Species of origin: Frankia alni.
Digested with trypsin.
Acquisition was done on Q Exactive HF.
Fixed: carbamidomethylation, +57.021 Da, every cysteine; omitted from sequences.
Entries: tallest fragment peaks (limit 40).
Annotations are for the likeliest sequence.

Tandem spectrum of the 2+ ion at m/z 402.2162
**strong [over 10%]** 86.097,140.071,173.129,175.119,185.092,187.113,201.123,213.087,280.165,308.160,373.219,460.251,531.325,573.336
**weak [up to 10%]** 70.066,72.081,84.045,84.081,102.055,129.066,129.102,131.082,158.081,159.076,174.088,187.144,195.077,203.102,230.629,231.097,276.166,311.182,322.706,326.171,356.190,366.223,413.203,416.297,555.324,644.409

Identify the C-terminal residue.
R, arginine.

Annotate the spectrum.
175.119: y1 +R; 276.166: y2 +T; 373.219: y3 +P; 460.251: y4 +S; 230.629: y4(2+); 573.336: y5 +L; 231.097: b2 +ET; 356.190: y3-NH3; 555.324: y5-H2O; 213.087: b2-H2O; 326.171: b3-H2O; 413.203: b4-H2O; 102.055: a1; 203.102: a2; 173.129: int. LS-CO; 185.092: int. SP; 201.123: int. LS; 70.066: P immonium; 84.045: E-H2O immonium; 86.097: L/I immonium

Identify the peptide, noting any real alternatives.
ETLSPTR (almost certain)

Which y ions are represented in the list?
y1, y2, y3, y4 and y5.

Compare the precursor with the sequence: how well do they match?
The theoretical m/z is 402.2165, which gives an error of -0.8 ppm.

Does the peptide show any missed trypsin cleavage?
Missed cleavages: none.